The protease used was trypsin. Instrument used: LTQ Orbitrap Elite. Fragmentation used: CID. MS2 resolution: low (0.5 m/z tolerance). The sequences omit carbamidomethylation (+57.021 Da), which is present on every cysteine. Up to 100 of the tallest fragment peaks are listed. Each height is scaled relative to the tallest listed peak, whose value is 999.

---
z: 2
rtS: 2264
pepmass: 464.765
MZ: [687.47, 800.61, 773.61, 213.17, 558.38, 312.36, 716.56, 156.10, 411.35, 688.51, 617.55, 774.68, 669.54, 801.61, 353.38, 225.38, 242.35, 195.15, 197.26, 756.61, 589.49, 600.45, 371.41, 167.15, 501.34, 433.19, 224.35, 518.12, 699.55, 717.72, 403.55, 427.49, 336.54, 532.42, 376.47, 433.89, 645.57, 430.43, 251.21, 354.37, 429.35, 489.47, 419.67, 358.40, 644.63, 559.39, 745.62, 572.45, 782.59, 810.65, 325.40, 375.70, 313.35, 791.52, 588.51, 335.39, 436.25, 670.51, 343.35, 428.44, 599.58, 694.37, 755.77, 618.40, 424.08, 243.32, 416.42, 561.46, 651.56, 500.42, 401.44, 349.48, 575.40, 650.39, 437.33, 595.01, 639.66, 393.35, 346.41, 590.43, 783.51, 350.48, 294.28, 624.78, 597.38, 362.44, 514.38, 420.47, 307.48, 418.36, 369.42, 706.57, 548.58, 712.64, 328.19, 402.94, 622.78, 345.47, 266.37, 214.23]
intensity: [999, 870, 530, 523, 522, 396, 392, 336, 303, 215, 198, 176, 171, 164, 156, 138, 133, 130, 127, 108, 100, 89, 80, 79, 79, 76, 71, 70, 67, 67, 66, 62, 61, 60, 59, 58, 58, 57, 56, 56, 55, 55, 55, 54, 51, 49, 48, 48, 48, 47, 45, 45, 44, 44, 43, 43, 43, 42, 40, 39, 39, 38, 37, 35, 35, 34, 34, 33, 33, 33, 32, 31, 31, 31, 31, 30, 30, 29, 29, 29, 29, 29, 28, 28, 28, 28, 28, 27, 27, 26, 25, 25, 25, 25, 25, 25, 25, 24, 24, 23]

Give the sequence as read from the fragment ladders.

The precursor is at m/z 464.765, its charge is 2+, and its neutral mass is 927.515 Da.

y series, read from the C-terminus, beginning at water plus a proton (19.018):
y1 156.10: +137.08 = H
y2 213.17: +57.07 = G
y3 312.36: +99.19 = V
y4 411.35: +98.99 = V
y5 558.38: +147.03 = F
y6 687.47: +129.09 = E
y7 800.61: +113.14 = L/I
Delta mass, final y ion to intact peptide (MH+): 127.91 = K/Q

b series, N-terminal end first, starting from the mass of a proton (1.007):
b2 242.35: +241.34 = a gap that could be K/Q + L/I
b3 371.41: +129.06 = E
b5 617.55: +246.14 = a gap that could be D + M, or F + V, or M(+15.99) + V
b6 716.56: +99.01 = V
b7 773.61: +57.05 = G
Beyond the last b ion, up to the whole peptide (MH+, less water): 136.90 = H

With a calculated mass of 927.518 Da, KLEFVVGH is the matched peptide. The steps do not tell L from I or K from Q, so the letters chosen there are not shown by the ladders.

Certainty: 99%
Explained peaks: 156.10 (y1) | 213.17 (y2) | 312.36 (y3) | 411.35 (y4) | 558.38 (y5) | 687.47 (y6) | 800.61 (y7) | 242.35 (b2) | 371.41 (b3) | 617.55 (b5) | 716.56 (b6) | 773.61 (b7) | 195.15 (y2-H2O) | 294.28 (y3-H2O) | 669.54 (y6-H2O) | 782.59 (y7-H2O) | 224.35 (b2-H2O) | 225.38 (b2-NH3) | 353.38 (b3-H2O) | 500.42 (b4-H2O) | 600.45 (b5-NH3) | 699.55 (b6-NH3) | 756.61 (b7-NH3) | 343.35 (a3) | 589.49 (a5) | 559.39 (y5+i) | 618.40 (b5+i) | 670.51 (y6-H2O+i) | 688.51 (y6+i) | 717.72 (b6+i) | 774.68 (b7+i) | 783.51 (y7-H2O+i) | 801.61 (y7+i)